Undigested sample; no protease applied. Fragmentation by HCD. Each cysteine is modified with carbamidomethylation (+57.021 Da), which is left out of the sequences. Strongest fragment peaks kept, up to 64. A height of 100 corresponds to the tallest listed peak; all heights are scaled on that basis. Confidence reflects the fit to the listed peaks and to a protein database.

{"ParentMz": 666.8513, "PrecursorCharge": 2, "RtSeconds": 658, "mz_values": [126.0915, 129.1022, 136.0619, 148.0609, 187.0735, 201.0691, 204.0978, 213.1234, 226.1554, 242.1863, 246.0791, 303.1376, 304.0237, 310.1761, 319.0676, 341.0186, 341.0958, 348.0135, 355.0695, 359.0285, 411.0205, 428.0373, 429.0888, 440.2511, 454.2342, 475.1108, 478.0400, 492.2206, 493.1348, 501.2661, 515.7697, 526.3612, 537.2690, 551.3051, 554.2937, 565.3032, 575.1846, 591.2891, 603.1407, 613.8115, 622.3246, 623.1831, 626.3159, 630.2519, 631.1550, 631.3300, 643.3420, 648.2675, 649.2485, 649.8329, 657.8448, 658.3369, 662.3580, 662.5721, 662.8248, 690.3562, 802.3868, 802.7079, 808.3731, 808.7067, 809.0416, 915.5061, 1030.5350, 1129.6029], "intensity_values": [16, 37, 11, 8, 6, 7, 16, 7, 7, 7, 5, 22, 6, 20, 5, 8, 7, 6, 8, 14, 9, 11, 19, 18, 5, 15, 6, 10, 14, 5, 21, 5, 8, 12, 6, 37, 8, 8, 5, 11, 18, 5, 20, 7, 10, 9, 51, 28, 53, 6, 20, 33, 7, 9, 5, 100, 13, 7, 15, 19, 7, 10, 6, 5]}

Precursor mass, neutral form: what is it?
First m/z − 1.00728, then × 2: 1331.688 Da.

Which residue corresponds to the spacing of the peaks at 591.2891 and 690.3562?
Measured gap 99.0671 versus residue mass 99.0684: a match to valine (V).

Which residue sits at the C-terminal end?
The residue is alanine (A).

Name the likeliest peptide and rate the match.
YRGDVVPKDVNA 0.99

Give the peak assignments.
204.0978 is y2, 643.3420 is y6, 492.2206 is b4, 591.2891 is b5, 690.3562 is b6, 915.5061 is b8, 1030.5350 is b9, 515.7697 is b9^2, 1129.6029 is b10, 565.3032 is b10^2, 622.3246 is b11^2, 187.0735 is y2-NH3, 626.3159 is y6-NH3, 613.8115 is b11-NH3^2, 662.3580 is a6, 657.8448 is precursor-H2O^2, 658.3369 is precursor-NH3^2, 226.1554 is PK internal, 440.2511 is VPKD internal, 554.2937 is PKDVN internal

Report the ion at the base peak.
m/z 690.3562 is due to b6, that is, the first 6 residues (YRGDVV), charge 1+.

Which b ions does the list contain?
b4, b5, b6, b8, b9, b10 and b11.